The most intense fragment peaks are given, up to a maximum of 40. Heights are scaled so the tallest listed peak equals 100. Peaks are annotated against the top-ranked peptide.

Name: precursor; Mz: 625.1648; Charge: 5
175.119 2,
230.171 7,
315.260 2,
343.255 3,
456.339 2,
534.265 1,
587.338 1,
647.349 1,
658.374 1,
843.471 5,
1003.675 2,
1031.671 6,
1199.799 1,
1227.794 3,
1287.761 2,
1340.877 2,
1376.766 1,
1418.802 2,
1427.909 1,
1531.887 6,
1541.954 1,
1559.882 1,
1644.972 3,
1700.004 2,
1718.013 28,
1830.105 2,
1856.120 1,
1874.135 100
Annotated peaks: 230.171 [cleaved tag]; 587.338 [b3]; 658.374 [b4]
Likeliest peptide: (+229.16)-TQQAAQANITLQEQIEAIHK(+229.16)AK(+229.16) 60%
Precursor neutral mass: 3120.788 Da

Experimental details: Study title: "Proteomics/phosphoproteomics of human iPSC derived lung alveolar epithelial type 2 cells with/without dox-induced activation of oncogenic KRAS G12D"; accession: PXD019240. Taxonomy: Homo sapiens. Recorded for this sample: strain: iPSC line with NKX2-1 GFP and SFTPC tdTomato reporters; material: iPSC-derived alveolar epithelial type 2 cells; genotype: doxycycline-inducible KRAS G12D in AAVS1; extract: whole proteome; tmt mix: doxycycline vs vehicle. The protease here was trypsin. Note that the instrument was Q Exactive HF-X. Fragments with a clear isotope pattern were recalculated as singly charged ions.